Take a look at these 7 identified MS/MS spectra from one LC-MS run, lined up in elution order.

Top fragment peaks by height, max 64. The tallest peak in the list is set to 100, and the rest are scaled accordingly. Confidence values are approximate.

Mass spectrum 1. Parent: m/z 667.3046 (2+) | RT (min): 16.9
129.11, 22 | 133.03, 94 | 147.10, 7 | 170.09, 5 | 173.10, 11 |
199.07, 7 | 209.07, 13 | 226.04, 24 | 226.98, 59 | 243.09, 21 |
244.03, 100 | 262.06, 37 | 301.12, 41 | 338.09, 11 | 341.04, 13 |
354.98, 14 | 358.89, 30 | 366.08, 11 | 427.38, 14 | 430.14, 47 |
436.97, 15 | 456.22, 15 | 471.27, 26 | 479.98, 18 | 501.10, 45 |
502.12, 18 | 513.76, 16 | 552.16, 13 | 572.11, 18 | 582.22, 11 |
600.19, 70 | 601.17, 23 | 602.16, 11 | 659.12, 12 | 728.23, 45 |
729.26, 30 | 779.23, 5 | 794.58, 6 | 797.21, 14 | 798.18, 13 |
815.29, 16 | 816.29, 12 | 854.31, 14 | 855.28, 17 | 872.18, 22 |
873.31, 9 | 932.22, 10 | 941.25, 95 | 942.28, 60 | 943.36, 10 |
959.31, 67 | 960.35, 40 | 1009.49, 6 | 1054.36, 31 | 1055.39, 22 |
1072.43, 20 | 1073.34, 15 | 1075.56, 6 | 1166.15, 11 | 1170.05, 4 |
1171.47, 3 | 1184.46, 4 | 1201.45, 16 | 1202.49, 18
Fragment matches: {"133.03": "y1 +N", "262.06": "y2 +E", "301.12": "b2 +YH", "430.14": "b3 +E", "501.10": "b4 +A", "600.19": "b5 +V", "728.23": "b6 +Q", "815.29": "b7 +S", "872.18": "b8 +G", "959.31": "b9 +S", "1072.43": "b10 +I", "1201.45": "b11 +E", "244.03": "y2-H2O", "582.22": "b5-H2O", "797.21": "b7-H2O", "854.31": "b8-H2O", "855.28": "b8-NH3", "941.25": "b9-H2O", "1054.36": "b10-H2O", "1184.46": "b11-NH3", "601.17": "b5 isotope", "873.31": "b8 isotope", "942.28": "b9-H2O isotope", "960.35": "b9 isotope", "1073.34": "b10 isotope"}
Putative peptide: YHEAVQSGSIEN
Confidence in the match: almost certain, 99%

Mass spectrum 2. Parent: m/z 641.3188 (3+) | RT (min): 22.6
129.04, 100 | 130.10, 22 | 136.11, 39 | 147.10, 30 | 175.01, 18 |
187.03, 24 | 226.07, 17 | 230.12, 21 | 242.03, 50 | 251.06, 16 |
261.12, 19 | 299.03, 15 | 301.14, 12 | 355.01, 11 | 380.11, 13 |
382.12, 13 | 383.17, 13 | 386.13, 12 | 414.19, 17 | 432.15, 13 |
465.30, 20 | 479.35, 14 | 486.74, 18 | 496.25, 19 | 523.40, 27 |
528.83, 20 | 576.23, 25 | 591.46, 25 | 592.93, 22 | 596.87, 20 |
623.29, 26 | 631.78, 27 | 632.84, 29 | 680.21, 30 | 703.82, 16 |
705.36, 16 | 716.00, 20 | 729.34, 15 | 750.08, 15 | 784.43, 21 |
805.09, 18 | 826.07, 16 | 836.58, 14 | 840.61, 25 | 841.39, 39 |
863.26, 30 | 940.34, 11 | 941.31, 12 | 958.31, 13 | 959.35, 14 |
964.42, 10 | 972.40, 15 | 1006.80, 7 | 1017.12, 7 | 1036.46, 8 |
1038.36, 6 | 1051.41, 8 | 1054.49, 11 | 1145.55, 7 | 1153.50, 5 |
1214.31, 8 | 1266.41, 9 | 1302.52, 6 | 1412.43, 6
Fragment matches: {"147.10": "y1 +K", "261.12": "y3 +GG", "465.30": "y5 +GF", "680.21": "y7 +SQ", "958.31": "y9 +DY", "1214.31": "y11 +QK", "716.00": "y13++ +ES", "784.43": "y14++ +H", "523.40": "y14+++", "841.39": "y15++ +L", "242.03": "b2 +LQ", "964.42": "b8", "729.34": "b12++", "486.74": "b12+++", "129.04": "y1-H2O", "187.03": "y2-NH3", "576.23": "y6-NH3", "1412.43": "y13-H2O", "1051.41": "a9", "136.11": "immonium Y"}
Putative peptide: LQLHESQKDYSQGFGGK
Confidence in the match: almost certain, 99%

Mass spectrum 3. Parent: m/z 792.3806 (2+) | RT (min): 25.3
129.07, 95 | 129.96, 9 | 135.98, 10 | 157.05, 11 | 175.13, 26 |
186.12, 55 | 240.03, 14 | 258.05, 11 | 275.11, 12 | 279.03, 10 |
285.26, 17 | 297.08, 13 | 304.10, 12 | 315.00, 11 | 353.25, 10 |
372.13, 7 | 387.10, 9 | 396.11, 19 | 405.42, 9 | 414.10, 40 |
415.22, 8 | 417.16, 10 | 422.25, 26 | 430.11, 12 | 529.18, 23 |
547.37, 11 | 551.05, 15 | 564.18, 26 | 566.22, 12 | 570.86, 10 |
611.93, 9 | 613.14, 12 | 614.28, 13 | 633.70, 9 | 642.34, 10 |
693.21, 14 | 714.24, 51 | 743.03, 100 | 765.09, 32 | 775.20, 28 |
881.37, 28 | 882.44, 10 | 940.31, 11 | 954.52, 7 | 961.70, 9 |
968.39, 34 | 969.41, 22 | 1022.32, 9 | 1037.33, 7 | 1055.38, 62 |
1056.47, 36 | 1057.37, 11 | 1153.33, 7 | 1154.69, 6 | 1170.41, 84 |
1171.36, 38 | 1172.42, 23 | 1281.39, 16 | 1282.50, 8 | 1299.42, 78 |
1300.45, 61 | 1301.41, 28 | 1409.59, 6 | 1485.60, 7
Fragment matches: {"175.13": "y1 +R", "304.10": "y2 +E", "417.16": "y3 +L", "564.18": "y4 +F", "693.21": "y5 +E", "881.37": "y7 +ST", "968.39": "y8 +S", "1055.38": "y9 +S", "1170.41": "y10 +D", "1299.42": "y11 +E", "714.24": "y12++ +K", "743.03": "y13++ +G", "157.05": "b2 +VG", "414.10": "b4 +KE", "529.18": "b5 +D", "1037.33": "y9-H2O", "1153.33": "y10-NH3", "1281.39": "y11-H2O", "396.11": "b4-H2O", "129.07": "a2", "415.22": "b4 isotope", "882.44": "y7 isotope", "969.41": "y8 isotope", "1056.47": "y9 isotope", "1171.36": "y10 isotope", "1300.45": "y11 isotope"}
Putative peptide: VGKEDSSSTEFLER
Confidence in the match: almost certain, 99%

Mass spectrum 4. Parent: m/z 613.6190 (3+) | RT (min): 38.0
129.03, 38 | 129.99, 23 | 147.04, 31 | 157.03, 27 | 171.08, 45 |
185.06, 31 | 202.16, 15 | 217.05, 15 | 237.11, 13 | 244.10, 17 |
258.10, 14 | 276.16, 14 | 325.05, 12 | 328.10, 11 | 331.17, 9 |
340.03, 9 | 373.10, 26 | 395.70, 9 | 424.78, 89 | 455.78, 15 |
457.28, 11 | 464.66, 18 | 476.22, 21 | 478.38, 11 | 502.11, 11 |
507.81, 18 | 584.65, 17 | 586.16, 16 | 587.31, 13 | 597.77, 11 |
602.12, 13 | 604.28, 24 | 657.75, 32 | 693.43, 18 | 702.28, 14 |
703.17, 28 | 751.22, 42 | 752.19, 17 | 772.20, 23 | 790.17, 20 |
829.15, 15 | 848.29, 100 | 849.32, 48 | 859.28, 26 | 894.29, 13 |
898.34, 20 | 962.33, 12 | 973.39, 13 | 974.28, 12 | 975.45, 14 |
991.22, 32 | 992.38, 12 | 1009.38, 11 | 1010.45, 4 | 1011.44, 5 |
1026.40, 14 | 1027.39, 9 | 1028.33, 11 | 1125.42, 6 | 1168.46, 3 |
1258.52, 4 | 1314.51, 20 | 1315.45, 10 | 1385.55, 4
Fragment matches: {"147.04": "y1 +K", "276.16": "y2 +E", "476.22": "y4 +SL", "604.28": "y5 +Q", "751.22": "y6 +F", "848.29": "y7 +P", "424.78": "y7++", "962.33": "y8 +N", "597.77": "y11++ +GSS", "244.10": "b2 +KD", "373.10": "b3 +E", "502.11": "b4 +E", "703.17": "b7 +SGG", "790.17": "b8 +S", "395.70": "b8++", "991.22": "b10 +SN", "129.03": "y1-H2O", "258.10": "y2-H2O", "586.16": "y5-H2O", "772.20": "b8-H2O", "859.28": "b9-H2O", "752.19": "y6 isotope", "849.32": "y7 isotope", "992.38": "b10 isotope"}
Putative peptide: KDEESGGSSNPFQSLEK
Confidence in the match: almost certain, 99%

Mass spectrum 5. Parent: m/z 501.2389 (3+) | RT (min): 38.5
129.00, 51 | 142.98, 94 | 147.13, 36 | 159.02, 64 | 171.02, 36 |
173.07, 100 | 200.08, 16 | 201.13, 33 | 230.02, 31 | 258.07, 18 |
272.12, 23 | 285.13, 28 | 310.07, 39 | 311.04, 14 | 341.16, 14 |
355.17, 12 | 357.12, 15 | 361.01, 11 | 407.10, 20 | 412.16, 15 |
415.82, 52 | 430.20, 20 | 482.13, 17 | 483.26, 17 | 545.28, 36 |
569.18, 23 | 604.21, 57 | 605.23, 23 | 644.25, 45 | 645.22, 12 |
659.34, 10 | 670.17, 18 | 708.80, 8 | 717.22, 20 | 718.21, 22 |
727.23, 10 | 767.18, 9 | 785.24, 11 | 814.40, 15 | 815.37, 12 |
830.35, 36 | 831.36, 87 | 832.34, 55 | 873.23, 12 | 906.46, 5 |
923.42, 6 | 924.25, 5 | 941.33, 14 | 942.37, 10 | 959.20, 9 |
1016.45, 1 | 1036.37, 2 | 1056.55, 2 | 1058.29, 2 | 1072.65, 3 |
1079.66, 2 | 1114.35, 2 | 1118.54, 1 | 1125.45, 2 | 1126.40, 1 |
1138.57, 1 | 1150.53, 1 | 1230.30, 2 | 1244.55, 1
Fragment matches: {"147.13": "y1 +K", "310.07": "y2 +Y", "482.13": "y4 +GD", "569.18": "y5 +S", "285.13": "y5++", "670.17": "y6 +T", "785.24": "y7 +D", "959.20": "y9 +SS", "1072.65": "y10 +I", "201.13": "b2 +SL", "430.20": "b5 +SAA", "272.12": "b6++ +I", "717.22": "b8 +SS", "129.00": "y1-H2O", "407.10": "y3-H2O", "941.33": "y9-H2O", "1125.45": "y11-H2O", "341.16": "b4-H2O", "412.16": "b5-H2O", "814.40": "b9-H2O", "173.07": "a2", "942.37": "y9-H2O isotope", "1126.40": "y11-H2O isotope"}
Putative peptide: SLSAAISSDTSGDYK
Confidence in the match: almost certain, 99%

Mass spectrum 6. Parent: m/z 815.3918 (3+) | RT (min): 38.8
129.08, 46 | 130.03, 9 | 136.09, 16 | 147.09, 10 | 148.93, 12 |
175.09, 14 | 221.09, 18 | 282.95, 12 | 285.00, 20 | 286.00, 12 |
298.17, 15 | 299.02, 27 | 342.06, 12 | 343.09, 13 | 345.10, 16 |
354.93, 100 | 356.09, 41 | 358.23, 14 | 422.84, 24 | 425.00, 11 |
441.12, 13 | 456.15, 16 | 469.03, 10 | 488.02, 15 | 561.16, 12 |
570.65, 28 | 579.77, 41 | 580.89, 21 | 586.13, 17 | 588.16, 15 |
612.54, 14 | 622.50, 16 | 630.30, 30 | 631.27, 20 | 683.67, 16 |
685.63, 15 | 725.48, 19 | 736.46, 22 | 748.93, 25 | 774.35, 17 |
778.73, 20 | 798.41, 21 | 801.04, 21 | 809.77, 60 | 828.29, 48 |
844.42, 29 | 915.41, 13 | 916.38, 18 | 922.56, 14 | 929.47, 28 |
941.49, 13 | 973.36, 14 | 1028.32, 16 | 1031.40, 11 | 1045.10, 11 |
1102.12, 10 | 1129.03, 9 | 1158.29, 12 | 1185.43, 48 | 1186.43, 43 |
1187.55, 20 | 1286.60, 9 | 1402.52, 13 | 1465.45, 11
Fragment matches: {"175.09": "y1 +R", "343.09": "y3 +PA", "561.16": "y5 +AF", "844.42": "y7 +PW", "422.84": "y7++", "973.36": "y8 +E", "1185.43": "y10 +PD", "1286.60": "y11 +T", "299.02": "b3 +RAA", "828.29": "b8", "915.41": "b9 +S", "1158.29": "b11 +KD", "579.77": "b11++", "630.30": "b12++ +T", "736.46": "b14++ +PD", "801.04": "b15++ +E", "570.65": "b11-H2O++", "129.08": "a1", "1186.43": "y10 isotope"}
Putative peptide: RAAASQQDSKDTPDEPWAFPAR
Confidence in the match: highly likely, 90%

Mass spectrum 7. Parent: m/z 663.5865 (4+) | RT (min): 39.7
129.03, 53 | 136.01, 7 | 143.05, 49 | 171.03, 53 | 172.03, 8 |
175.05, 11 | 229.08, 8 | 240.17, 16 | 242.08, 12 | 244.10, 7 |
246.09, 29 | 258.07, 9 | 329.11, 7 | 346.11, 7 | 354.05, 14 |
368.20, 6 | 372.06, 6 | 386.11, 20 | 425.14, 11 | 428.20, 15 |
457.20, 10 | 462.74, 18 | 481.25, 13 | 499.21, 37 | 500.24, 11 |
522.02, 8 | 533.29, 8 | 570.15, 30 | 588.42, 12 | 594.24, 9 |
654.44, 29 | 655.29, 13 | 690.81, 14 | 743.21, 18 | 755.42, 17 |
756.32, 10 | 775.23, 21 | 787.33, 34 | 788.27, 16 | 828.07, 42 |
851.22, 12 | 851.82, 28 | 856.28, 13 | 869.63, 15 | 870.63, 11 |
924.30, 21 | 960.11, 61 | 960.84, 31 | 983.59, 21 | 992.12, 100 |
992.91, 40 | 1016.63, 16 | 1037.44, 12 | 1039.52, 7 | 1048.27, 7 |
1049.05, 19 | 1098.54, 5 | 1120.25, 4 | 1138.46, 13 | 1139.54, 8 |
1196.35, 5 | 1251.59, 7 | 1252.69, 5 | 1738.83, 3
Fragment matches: {"175.05": "y1 +R", "246.09": "y2 +A", "522.02": "y4 +FE", "787.33": "y7 +GHA", "924.30": "y8 +H", "462.74": "y8++", "1037.44": "y9 +L", "1138.46": "y10 +T", "1251.59": "y11 +I", "690.81": "y12++ +E", "755.42": "y13++ +E", "1738.83": "y15 +TQ", "869.63": "y15++", "992.12": "y17++ +PM(ox)", "1048.27": "y18++ +I", "828.07": "y22+++", "171.03": "b2 +VA", "242.08": "b3 +A", "428.20": "b5 +GE", "457.20": "b9++", "229.08": "y2-NH3", "1039.52": "y18-H2O++", "143.05": "a2", "788.27": "y7 isotope", "1139.54": "y10 isotope", "1252.69": "y11 isotope"}
Putative peptide: VAAGEKIPM(ox)TQEEITLHGHAFEAR
Confidence in the match: almost certain, 99%

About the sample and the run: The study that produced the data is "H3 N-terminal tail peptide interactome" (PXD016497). The origin of the sample is Xenopus laevis. Proteolytic enzyme: trypsin. MS2 spectra: HCD, acquired on Orbitrap Fusion. Low-resolution MS/MS; allow 0.5 m/z on fragment masses.